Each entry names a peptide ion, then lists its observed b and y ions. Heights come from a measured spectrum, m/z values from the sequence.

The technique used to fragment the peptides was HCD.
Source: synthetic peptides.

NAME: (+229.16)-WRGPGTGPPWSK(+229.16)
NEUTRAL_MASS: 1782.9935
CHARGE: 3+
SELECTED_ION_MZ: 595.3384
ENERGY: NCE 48
286.679;0.140 [b2^2+], 315.190;0.050 [b3^2+], 363.716;0.020 [b4^2+], 373.724;0.050 [y4^2+], 376.276;0.550 [y1]
392.227;0.050 [b5^2+], 416.250;0.280 [b1], 422.250;0.040 [y5^2+], 442.751;0.100 [b6^2+], 463.308;1.000 [y2]
471.261;0.330 [b7^2+], 519.788;0.330 [b8^2+], 568.314;0.060 [b9^2+], 572.351;0.110 [b2], 629.372;0.040 [b3]
649.387;0.460 [y3], 746.440;0.420 [y4], 783.446;0.040 [b5], 843.493;0.060 [y5], 884.494;0.070 [b6]
900.514;0.030 [y6], 941.515;0.180 [b7]
//

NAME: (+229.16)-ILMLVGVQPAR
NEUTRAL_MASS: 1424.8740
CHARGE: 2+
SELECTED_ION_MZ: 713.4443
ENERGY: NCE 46
175.119;0.650 [y1], 246.156;0.030 [y2], 343.209;0.370 [y3], 343.254;0.880 [b1], 456.338;0.830 [b2]
471.267;0.060 [y4], 570.336;0.050 [y5], 587.379;1.000 [b3], 627.357;0.160 [y6], 700.463;0.680 [b4]
726.426;0.140 [y7], 799.531;0.200 [b5], 839.510;0.120 [y8], 856.553;0.410 [b6], 955.621;0.040 [b7]
970.550;0.150 [y9], 1083.634;0.220 [y10]
//

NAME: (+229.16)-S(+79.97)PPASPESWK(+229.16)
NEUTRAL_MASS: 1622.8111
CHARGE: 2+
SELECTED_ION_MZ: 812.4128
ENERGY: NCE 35
376.276;0.660 [y1], 397.169;1.000 [b1], 438.245;0.040 [y5^2+], 481.761;0.020 [y6^2+], 562.355;0.170 [y2]
565.806;0.050 [y8^2+], 614.332;0.370 [y9^2+], 649.387;0.270 [y3], 662.311;0.020 [b4], 778.430;0.030 [y4]
875.482;0.520 [y5], 962.514;0.150 [y6], 975.439;0.010 [b7], 1033.552;0.090 [y7], 1130.604;0.250 [y8]
1227.657;0.520 [y9]
//

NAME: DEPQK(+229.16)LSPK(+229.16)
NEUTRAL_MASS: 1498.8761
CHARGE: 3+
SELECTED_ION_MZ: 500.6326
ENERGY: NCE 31
237.168;0.080 [y2^2+], 245.077;0.080 [b2], 376.276;0.260 [y1], 414.227;0.060 [b5^2+], 470.769;0.040 [b6^2+]
473.328;1.000 [y2], 514.285;0.060 [b7^2+], 515.855;0.120 [y5^2+], 560.361;0.310 [y3], 579.884;0.060 [y6^2+]
628.411;0.240 [y7^2+], 673.445;0.120 [y4], 827.446;0.020 [b5]
//

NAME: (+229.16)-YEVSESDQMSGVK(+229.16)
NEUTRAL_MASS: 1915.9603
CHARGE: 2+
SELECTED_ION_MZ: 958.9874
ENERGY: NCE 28
376.276;1.000 [y1], 393.234;0.412 [b1], 475.344;0.147 [y2], 522.276;0.735 [b2], 532.366;0.353 [y3]
619.398;0.412 [y4], 621.345;0.588 [b3], 708.377;0.235 [b4], 750.438;0.235 [y5], 837.419;0.412 [b5]
878.497;0.853 [y6], 924.451;0.147 [b6], 993.524;0.147 [y7], 1039.478;0.912 [b7], 1080.556;0.353 [y8]
1167.537;0.206 [b8], 1209.598;0.147 [y9], 1296.630;0.471 [y10], 1298.577;0.177 [b9], 1385.609;0.118 [b10]
1395.699;0.235 [y11], 1442.631;0.088 [b11], 1524.741;0.177 [y12], 1541.699;0.206 [b12]
//

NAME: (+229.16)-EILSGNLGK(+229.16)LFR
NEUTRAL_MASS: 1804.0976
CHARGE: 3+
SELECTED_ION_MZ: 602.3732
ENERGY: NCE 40
175.119;0.840 [y1], 322.187;0.130 [y2], 359.213;1.000 [b1], 396.768;0.030 [y4^2+], 425.279;0.070 [y5^2+]
435.271;0.110 [y3], 472.297;0.710 [b2], 481.821;0.080 [y6^2+], 538.843;0.030 [y7^2+], 567.353;0.090 [y8^2+]
585.381;0.460 [b3], 610.869;0.170 [y9^2+], 667.411;0.230 [y10^2+], 672.413;0.300 [b4], 685.924;0.310 [b9^2+]
723.953;0.270 [y11^2+], 729.434;0.270 [b5], 742.466;0.130 [b10^2+], 792.529;0.020 [y4], 816.000;0.200 [b11^2+]
843.477;0.350 [b6], 849.551;0.150 [y5], 956.561;0.070 [b7], 962.635;0.050 [y6], 1013.583;0.080 [b8]
1076.678;0.030 [y7], 1133.699;0.120 [y8], 1220.731;0.260 [y9], 1333.815;0.120 [y10], 1446.899;0.030 [y11]
//

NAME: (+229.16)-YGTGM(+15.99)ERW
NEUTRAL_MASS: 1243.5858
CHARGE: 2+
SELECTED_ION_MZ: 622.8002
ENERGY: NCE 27
205.097;0.292 [y1], 361.198;0.583 [y2], 393.234;0.469 [b1], 450.255;0.167 [b2], 490.241;0.135 [y3]
520.755;1.000 [b7^2+], 551.303;0.271 [b3], 608.324;0.604 [b4], 755.360;0.406 [b5], 795.345;0.083 [y6]
852.367;0.458 [y7], 884.402;0.573 [b6]
//

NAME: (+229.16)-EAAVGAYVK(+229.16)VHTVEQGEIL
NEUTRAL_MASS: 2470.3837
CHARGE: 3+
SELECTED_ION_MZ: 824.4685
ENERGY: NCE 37
245.186;0.130 [y2], 359.213;0.120 [b1], 430.250;0.100 [b2], 501.287;0.220 [b3], 600.355;0.220 [b4]
674.405;1.000 [b9^2+], 723.940;0.990 [b10^2+], 728.414;0.340 [b6], 787.420;0.070 [y7], 792.469;0.630 [b11^2+]
842.993;0.260 [b12^2+], 891.477;0.160 [b7], 892.527;0.210 [b13^2+], 957.048;0.140 [b14^2+]
//

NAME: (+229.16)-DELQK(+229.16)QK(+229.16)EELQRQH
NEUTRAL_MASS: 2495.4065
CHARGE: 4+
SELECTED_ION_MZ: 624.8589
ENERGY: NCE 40
156.077;1.000 [y1], 284.135;0.047 [y2], 345.197;0.391 [b1], 440.236;0.047 [y3], 474.240;0.312 [b2]
519.990;0.094 [b7^3+], 536.824;0.109 [b5^2+], 563.005;0.125 [b8^3+], 568.295;0.062 [y4], 587.324;0.156 [b3]
600.853;0.094 [b6^2+], 606.019;0.266 [b9^3+], 643.714;0.141 [b10^3+], 648.865;0.047 [y8^2+], 675.065;0.031 [y12^3+]
681.379;0.141 [y5], 686.400;0.188 [b11^3+], 712.894;0.031 [y9^2+], 715.382;0.125 [b4], 718.079;0.047 [y13^3+]
738.433;0.047 [b12^3+], 810.422;0.078 [y6], 939.464;0.031 [y7]
//

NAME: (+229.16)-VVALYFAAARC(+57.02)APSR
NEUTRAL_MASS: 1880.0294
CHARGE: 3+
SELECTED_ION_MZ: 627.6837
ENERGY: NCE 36
175.119;0.900 [y1], 262.151;0.030 [y2], 329.239;0.510 [b1], 359.204;0.190 [y3], 428.307;0.260 [b2]
430.241;0.170 [y4], 499.344;0.650 [b3], 553.780;0.090 [y10^2+], 590.271;0.360 [y5], 612.428;0.980 [b4]
635.311;0.090 [y11^2+], 646.390;0.110 [b10^2+], 726.405;0.140 [b11^2+], 727.372;0.320 [y13^2+], 761.924;0.240 [b12^2+]
775.492;1.000 [b5], 776.906;0.660 [y14^2+], 853.966;0.360 [b14^2+], 922.560;0.170 [b6], 993.597;0.110 [b7]
1135.671;0.060 [b9]
//